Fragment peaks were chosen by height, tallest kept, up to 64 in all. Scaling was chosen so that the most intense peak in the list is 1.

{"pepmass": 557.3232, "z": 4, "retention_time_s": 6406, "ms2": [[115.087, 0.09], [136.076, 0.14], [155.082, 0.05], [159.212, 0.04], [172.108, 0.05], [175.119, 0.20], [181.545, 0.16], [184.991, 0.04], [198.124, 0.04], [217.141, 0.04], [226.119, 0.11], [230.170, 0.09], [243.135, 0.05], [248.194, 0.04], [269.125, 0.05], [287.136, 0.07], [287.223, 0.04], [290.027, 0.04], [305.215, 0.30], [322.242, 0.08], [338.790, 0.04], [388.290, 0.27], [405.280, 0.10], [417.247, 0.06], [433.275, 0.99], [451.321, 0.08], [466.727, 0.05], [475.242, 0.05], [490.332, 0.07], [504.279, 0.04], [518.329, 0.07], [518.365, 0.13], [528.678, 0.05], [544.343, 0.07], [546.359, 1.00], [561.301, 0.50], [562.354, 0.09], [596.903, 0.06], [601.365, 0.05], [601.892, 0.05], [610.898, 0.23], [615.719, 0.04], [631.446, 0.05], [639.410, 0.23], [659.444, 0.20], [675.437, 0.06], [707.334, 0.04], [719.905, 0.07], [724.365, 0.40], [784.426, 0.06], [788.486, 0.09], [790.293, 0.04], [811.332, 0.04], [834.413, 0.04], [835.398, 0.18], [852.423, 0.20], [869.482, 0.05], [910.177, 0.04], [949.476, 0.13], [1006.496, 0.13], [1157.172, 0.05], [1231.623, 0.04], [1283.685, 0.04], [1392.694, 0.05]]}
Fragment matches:
y1 175.119
y3 417.247
y4 504.279
y5 561.301
y6 724.365
y7 852.423
y8 949.476
y8(2+) 475.242
y9 1006.496
y10(2+) 719.905
y11(2+) 784.426
b1 433.275
b2 546.359
b3 659.444
b4 788.486
b5(2+) 610.898
b6(2+) 639.410
y2-NH3 287.136
y6-NH3 707.334
y7-H2O 834.413
y7-NH3 835.398
y8-NH3(2+) 466.727
b5-H2O(2+) 601.892
a1 405.280
a2 518.365
a3 631.446
internal GP 155.082
internal PQ-CO 198.124
internal PQ 226.119
internal IE 243.135
internal K[TMTpro]G 490.332
internal EK[TMTpro]-H2O 544.343
internal EK[TMTpro] 562.354
internal IEK[TMTpro] 675.437
immonium Y 136.076
tag ion 305.215
Proposed peptides:
1) [TMTpro]-QLIEK[TMTpro]GPQYGSLER [99%]
PTMs: a TMTpro tag on the N-terminus and a TMTpro tag on K5
Formula: C87[13C]14H166N22[15N]4O29
Intensity explained: 78%
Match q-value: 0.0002
Protein: Protein kinase C and casein kinase substrate in neurons protein 1 (Pacsin1, Q61644)
Organism: Mus musculus
Order not fixed by the main ion series: L12-E13

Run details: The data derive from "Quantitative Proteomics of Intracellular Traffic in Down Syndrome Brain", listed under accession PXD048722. Organism(s): Mus musculus. The protein sample was treated with trypsin for digestion. The measurements were made on Orbitrap Fusion.